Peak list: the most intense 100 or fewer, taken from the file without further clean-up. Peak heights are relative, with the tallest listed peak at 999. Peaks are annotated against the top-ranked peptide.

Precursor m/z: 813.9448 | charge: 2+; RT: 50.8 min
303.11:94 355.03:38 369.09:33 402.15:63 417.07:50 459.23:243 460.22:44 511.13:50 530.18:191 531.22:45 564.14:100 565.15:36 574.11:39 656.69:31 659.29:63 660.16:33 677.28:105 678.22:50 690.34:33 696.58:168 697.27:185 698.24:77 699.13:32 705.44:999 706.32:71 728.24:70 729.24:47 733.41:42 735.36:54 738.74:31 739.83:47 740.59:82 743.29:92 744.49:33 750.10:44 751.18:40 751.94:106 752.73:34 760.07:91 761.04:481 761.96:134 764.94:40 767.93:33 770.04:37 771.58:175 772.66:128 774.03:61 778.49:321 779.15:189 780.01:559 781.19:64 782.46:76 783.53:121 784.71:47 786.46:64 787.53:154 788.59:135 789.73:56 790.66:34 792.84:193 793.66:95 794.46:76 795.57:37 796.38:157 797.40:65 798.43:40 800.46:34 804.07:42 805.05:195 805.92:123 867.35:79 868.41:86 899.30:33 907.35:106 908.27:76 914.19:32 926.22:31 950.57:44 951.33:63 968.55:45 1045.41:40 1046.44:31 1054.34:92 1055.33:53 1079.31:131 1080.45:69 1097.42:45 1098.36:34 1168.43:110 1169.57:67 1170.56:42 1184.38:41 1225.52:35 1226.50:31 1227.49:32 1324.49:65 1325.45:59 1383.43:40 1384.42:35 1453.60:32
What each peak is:
m/z 303.11: y2
m/z 369.09: b3
m/z 402.15: y3
m/z 459.23: y4
m/z 460.22: y4 isotope
m/z 511.13: b5
m/z 530.18: y5
m/z 531.22: y5 isotope
m/z 564.14: b6-H2O
m/z 565.15: b6-H2O isotope
m/z 659.29: y6
m/z 660.16: y6 isotope
m/z 677.28: y14-H2O++
m/z 697.27: b7
m/z 698.24: b7 isotope
m/z 743.29: y7-NH3
m/z 760.07: y7
m/z 805.05: prec-H2O++
m/z 867.35: b9
m/z 950.57: b10-H2O
m/z 968.55: b10
m/z 1045.41: y10
m/z 1046.44: y10 isotope
m/z 1097.42: b11
m/z 1168.43: b12
m/z 1225.52: b13
m/z 1226.50: b13 isotope
m/z 1324.49: b14
m/z 1325.45: b14 isotope
Interpretation: (+57.02)-VVLAAADLGTEAGVQR, 0.70 or other, 0.30

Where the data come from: Conditions of this sample: material: liver. For digestion, trypsin was used. The fragments were produced by CID. Fragment tolerance: 0.5 m/z.